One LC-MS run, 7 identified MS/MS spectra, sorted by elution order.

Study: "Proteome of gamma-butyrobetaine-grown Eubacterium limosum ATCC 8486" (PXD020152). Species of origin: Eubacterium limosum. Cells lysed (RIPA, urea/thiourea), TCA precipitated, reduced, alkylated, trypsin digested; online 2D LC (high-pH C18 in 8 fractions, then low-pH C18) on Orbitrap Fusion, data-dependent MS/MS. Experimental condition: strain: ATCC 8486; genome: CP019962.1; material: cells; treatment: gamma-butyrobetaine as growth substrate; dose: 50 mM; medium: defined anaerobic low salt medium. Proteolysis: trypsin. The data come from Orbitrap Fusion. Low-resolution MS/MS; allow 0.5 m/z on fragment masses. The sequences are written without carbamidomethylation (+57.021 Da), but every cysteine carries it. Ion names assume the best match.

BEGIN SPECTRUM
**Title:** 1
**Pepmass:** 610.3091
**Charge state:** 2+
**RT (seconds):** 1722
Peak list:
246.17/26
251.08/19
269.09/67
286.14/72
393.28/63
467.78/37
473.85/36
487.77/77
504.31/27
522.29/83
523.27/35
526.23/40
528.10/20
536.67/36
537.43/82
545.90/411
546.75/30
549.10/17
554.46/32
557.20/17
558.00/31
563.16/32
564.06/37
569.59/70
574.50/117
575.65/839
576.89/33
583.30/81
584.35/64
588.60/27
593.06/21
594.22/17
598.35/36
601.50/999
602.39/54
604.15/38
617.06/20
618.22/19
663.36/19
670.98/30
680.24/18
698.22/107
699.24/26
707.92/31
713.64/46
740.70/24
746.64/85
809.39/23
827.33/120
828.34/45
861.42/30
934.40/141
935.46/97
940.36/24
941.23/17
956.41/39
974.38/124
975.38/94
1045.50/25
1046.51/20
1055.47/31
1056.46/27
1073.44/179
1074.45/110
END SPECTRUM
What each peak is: prec-H2O²⁺ at 601.50; y8²⁺ at 545.90; b8 at 1073.44; y7 at 934.40; b7 at 974.38; b6 at 827.33; b8 isotope at 1074.45; b5 at 698.22; y7 isotope at 935.46; b7 isotope at 975.38; y4 at 522.29; b8²⁺ or y8-NH3²⁺ at 537.43; b2 at 286.14; b2-NH3 at 269.09; y3 at 393.28; b6 isotope at 828.34; b7-H2O at 956.41; y7²⁺ at 467.78; y4 isotope at 523.27; b8-H2O at 1055.47; y4-H2O at 504.31; y2 at 246.17; b5 isotope at 699.24; a8 at 1045.50; b6-H2O at 809.39; b5-H2O at 680.24
Rank 1: ERPWEEFVK (prob. 99%)
Formula: C57H82N14O16
Source protein: 4-hydroxy-3-methylbut-2-enyl diphosphate reductase (ispH, A0AAC9W4U9)
Order not fixed by the main ion series: P3-E5

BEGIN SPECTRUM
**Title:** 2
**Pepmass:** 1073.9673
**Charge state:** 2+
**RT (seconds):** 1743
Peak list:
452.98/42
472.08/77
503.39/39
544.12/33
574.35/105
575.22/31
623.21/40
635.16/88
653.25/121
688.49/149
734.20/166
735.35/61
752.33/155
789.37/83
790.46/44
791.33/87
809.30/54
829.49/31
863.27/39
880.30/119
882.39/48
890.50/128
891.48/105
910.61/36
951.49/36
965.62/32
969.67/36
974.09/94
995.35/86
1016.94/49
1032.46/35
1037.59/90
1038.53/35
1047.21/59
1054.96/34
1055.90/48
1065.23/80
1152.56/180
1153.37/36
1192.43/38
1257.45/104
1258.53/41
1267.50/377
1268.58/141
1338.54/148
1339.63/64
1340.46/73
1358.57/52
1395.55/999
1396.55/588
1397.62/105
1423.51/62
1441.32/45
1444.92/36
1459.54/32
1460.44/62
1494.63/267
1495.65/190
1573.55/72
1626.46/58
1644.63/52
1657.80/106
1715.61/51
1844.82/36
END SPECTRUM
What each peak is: y14 at 1395.55; y14 isotope at 1396.55; y12 at 1267.50; y15 at 1494.63; y15 isotope at 1495.65; y11 at 1152.56; b6-H2O at 734.20; b6 at 752.33; y7 at 688.49; y13 at 1338.54; y12 isotope at 1268.58; y9 at 890.50; b5 at 653.25; b8 at 880.30; y16 at 1657.80; y6 at 574.35; b11 at 1257.45; y18²⁺ at 974.09; y10 at 1037.59; b5-H2O at 635.16; b7-H2O at 791.33; b9 at 995.35; y8 at 789.37; b4-H2O at 472.08; b12-H2O at 1340.46; b14 at 1573.55; y13 isotope at 1339.63; b6-H2O isotope at 735.35; b7 at 809.30; b12 at 1358.57; b15 at 1644.63; b16 at 1715.61; y8 isotope at 790.46; b11 isotope at 1258.53; b8-NH3 at 863.27; y5 at 503.39; b17 at 1844.82; y11 isotope at 1153.37; y10 isotope at 1038.53; b13 at 1459.54; y16²⁺ at 829.49; y6 isotope at 575.22
Rank 1: EACEYVGADDFTTNAAEGVK (prob. 99%)
Formula: C90H135N23O36S
Source protein: Quaternary-amine-specific corrinoid protein (mtqC, P0DX07)
Order not fixed by the main ion series: E1-A2, C3-E4, G18-K20

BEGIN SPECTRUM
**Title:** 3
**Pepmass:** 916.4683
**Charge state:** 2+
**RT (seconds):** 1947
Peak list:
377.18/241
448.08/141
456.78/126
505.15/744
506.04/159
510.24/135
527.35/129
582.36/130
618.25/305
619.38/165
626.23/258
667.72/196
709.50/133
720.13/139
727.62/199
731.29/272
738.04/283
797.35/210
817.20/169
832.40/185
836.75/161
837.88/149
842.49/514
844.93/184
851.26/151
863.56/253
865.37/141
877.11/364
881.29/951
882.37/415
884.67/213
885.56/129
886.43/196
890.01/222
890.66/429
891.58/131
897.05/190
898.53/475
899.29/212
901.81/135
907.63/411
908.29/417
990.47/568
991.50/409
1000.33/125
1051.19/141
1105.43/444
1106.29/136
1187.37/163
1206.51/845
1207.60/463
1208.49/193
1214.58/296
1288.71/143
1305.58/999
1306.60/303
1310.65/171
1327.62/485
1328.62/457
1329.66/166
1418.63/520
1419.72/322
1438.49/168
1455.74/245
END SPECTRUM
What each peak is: y13 at 1305.58; y12 at 1206.51; y5 at 505.15; y10 at 990.47; y14 at 1418.63; b8 at 842.49; b13 at 1327.62; y12 isotope at 1207.60; b13 isotope at 1328.62; y11 at 1105.43; prec-H2O²⁺ at 907.63; y10 isotope at 991.50; y14 isotope at 1419.72; y6 at 618.25; y13 isotope at 1306.60; b12 at 1214.58; y7 at 731.29; b6 at 626.23; b15 at 1455.74; y3 at 377.18; y8 at 832.40; b13-NH3 at 1310.65; y6 isotope at 619.38; y5 isotope at 506.04; y4 at 448.08; y11 isotope at 1106.29; b5-NH3 at 510.24; b5 at 527.35; b10 at 1000.33
Rank 1: GQDIIVTDGTTLLGADDK (prob. 99%)
Formula: C77H130N20O31
Source protein: Peptidase T (pepT, A0AAC9QTU1)
Order not fixed by the main ion series: G1-I4, G9-T10, D16-K18

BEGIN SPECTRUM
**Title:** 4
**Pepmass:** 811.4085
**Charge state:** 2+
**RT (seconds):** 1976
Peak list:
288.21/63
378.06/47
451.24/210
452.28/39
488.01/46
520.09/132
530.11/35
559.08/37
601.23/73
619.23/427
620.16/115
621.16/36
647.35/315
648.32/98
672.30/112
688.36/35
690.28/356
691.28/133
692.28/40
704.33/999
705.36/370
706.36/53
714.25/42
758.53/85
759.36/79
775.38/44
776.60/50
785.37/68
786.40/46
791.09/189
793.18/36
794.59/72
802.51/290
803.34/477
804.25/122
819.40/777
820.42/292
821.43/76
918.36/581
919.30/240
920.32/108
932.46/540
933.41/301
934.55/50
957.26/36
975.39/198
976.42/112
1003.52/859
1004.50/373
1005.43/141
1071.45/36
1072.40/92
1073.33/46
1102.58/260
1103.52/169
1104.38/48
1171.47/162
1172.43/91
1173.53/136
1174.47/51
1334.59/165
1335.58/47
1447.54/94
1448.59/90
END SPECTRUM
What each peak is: y6 at 704.33; y9 at 1003.52; y7 at 819.40; b9 at 918.36; y8 at 932.46; b8 at 803.34; b6 at 619.23; y9 isotope at 1004.50; y6 isotope at 705.36; b7 at 690.28; y5 at 647.35; y8 isotope at 933.41; y7 isotope at 820.42; prec-H2O²⁺ at 802.51; y10 at 1102.58; b9 isotope at 919.30; y3 at 451.24; b10 at 975.39; y10 isotope at 1103.52; b13 at 1334.59; b12 at 1171.47; y11 at 1173.53; b7 isotope at 691.28; b5 at 520.09; b8 isotope at 804.25; b6 isotope at 620.16; b7-H2O at 672.30; b10 isotope at 976.42; y5 isotope at 648.32; b14 at 1447.54; b11 at 1072.40; b12 isotope at 1172.43; b14 isotope at 1448.59; b6-H2O at 601.23; b8-H2O at 785.37; y2 at 288.21; y11 isotope at 1174.47; b13 isotope at 1335.58; b3 at 378.06; b11 isotope at 1073.33; a8 at 775.38; y3 isotope at 452.28; b10-H2O at 957.26
Rank 1: MMDAAVAIDGPVYIR (prob. 99%)
Formula: C71H116N18O21S2
Order not fixed by the main ion series: M1-D3

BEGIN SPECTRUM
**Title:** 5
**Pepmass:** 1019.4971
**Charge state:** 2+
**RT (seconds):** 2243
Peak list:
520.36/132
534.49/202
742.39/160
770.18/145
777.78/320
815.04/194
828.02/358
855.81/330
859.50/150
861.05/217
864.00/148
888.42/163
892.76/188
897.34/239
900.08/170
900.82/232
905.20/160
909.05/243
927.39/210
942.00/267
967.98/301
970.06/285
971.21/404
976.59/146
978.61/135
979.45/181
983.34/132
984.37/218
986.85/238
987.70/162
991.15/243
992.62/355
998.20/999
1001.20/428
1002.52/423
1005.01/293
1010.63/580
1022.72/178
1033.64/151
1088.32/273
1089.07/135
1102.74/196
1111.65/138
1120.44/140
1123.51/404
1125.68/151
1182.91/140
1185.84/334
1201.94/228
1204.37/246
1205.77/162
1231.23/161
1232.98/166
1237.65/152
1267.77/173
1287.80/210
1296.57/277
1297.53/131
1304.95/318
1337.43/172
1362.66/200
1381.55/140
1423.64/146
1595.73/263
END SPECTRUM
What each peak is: y8 at 998.20; prec-H2O²⁺ at 1010.63; b11-H2O at 1123.51; y11 at 1296.57; y14 at 1595.73; y7 at 897.34; b9 at 927.39; b7 at 742.39; y9 at 1111.65; y11 isotope at 1297.53
Rank 1: IAEEGLEGQLTAELMDYR (prob. 90%)
Formula: C87H140N22O32S
Order not fixed by the main ion series: I1-E4, G5-E7, G8-Q9, A12-R18

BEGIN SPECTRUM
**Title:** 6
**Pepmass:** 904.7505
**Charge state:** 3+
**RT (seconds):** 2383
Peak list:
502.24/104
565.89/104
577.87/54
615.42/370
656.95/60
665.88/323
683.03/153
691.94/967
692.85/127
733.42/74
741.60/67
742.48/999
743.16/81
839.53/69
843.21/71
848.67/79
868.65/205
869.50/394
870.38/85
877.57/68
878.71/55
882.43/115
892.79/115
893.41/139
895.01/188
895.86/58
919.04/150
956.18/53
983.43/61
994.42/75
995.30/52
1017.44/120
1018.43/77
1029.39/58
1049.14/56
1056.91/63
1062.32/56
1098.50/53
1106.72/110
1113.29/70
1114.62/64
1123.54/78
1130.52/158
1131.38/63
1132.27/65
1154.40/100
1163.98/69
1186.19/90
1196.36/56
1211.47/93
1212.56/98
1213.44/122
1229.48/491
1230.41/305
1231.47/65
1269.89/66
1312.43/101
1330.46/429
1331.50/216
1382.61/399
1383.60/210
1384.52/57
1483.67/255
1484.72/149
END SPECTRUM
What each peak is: y12²⁺ at 742.48; y11²⁺ at 691.94; b10 at 1229.48; b11 at 1330.46; y11 at 1382.61; y5 at 615.42; b11²⁺ at 665.88; b10 isotope at 1230.41; y12 at 1483.67; b11 isotope at 1331.50; y11 isotope at 1383.60; b9 at 1130.52; y11-H2O²⁺ at 683.03; y12 isotope at 1484.72; y7 at 893.41; b20²⁺ at 1213.44; b8 at 1017.44; y4 at 502.24; b9²⁺ at 565.89; y9 at 1154.40; b10-NH3 at 1212.56; b10-H2O at 1211.47; y20-H2O²⁺ at 1186.19; y14²⁺ at 848.67; b8 isotope at 1018.43; y8 at 994.42; y12-H2O²⁺ at 733.42; y14-H2O²⁺ at 839.53; b9 isotope at 1131.38; b11-H2O²⁺ at 656.95; y9²⁺ at 577.87; y8 isotope at 995.30
Rank 1: CYSLNYTDLVTPMCTYDLDVLR (prob. 90%)
Formula: C118H182N28O39S3
Order not fixed by the main ion series: C1-D8, P12-M13, Y16-D17, D19-V20, L21-R22

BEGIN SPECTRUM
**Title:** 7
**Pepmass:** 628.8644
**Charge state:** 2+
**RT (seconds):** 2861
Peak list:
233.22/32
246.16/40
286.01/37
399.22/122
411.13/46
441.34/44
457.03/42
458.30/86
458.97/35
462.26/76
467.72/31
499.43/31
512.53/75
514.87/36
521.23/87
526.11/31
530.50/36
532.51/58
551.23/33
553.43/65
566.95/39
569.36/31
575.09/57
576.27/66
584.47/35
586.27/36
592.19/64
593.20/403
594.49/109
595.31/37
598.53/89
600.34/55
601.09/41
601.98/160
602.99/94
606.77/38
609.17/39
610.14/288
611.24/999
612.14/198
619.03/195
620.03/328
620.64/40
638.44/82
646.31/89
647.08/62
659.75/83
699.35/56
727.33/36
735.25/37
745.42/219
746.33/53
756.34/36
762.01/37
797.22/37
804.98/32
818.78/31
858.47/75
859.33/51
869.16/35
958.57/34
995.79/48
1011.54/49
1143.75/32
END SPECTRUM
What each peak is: b6 at 611.24; b6-H2O at 593.20; prec-H2O²⁺ at 620.03; y7 at 745.42; b6 isotope at 612.14; b4 at 399.22; y6 at 646.31; y8 at 858.47; y7 isotope at 746.33; y8 isotope at 859.33; y2 at 246.16; y10²⁺ at 514.87; y7-H2O at 727.33; y11 at 1143.75
Rank 1: IDAVIVDSVVAR (prob. 99%)
Formula: C55H97N15O18
Order not fixed by the main ion series: A3-V4, D7-V10, A11-R12